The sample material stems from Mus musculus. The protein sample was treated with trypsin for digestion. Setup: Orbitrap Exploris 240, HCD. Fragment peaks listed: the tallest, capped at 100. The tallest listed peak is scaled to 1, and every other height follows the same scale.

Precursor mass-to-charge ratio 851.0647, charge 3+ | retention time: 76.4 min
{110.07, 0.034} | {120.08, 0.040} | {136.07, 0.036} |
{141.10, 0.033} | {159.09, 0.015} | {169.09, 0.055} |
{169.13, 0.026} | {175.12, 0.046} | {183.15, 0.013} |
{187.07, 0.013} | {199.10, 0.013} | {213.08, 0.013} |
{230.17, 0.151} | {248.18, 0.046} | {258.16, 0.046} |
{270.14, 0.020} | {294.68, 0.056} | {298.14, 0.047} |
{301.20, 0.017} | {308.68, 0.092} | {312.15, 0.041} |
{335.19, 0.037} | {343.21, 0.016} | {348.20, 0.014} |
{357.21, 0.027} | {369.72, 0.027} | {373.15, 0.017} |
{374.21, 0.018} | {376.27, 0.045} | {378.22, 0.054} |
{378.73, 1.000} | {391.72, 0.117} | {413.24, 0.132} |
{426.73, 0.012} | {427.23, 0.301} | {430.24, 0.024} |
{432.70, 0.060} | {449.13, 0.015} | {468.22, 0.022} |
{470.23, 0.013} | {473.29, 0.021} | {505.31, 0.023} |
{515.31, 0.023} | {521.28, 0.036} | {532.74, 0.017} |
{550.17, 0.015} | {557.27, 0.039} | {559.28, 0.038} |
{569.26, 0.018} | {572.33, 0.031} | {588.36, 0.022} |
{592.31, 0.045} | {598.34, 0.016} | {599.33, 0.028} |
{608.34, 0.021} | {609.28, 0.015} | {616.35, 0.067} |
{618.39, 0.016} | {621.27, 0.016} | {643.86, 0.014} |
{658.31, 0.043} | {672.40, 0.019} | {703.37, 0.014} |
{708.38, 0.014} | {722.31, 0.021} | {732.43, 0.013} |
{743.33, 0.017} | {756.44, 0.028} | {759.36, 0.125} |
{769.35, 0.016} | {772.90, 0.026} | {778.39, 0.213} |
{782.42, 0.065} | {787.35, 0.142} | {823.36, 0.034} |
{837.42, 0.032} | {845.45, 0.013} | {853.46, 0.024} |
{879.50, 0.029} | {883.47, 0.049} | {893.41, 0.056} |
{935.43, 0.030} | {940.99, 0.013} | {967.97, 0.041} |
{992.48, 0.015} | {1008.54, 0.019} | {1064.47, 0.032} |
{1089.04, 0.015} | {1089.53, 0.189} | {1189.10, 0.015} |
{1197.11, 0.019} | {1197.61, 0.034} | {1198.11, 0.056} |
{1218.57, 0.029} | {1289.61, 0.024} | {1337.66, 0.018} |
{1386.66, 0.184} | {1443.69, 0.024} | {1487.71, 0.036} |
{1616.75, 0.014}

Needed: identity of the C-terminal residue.
Arginine [R].

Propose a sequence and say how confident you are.
[TMT6plex]-ERTPC[Trioxidation]AETPAEPVDWAFAQR, strong

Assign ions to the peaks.
120.08 immonium F
159.09 immonium W
175.12 y1+
230.17 cleaved tag
258.16 b2++
270.14 int TPA
298.14 int PAE
308.68 b3++
312.15 int PVD
348.20 b4-H2O++
357.21 b4++
373.15 int DWA
374.21 y3+
432.70 b5++
449.13 int PC[Trioxidation]AE
468.22 b6++
515.31 b2+
521.28 y4+
532.74 b7++
550.17 int PC[Trioxidation]AET
569.26 int PVDWA
588.36 a3+
592.31 y5+
598.34 b3-H2O+
599.33 b3-NH3+
609.28 int PAEPVD
616.35 b3+
778.39 y6+
893.41 y7+
935.43 b6+
992.48 y8+
1064.47 b7+
1089.53 y9+
1218.57 y10+
1289.61 y11+
1386.66 y12+
1487.71 y13+
1616.75 y14+

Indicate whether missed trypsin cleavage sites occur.
1: after R2.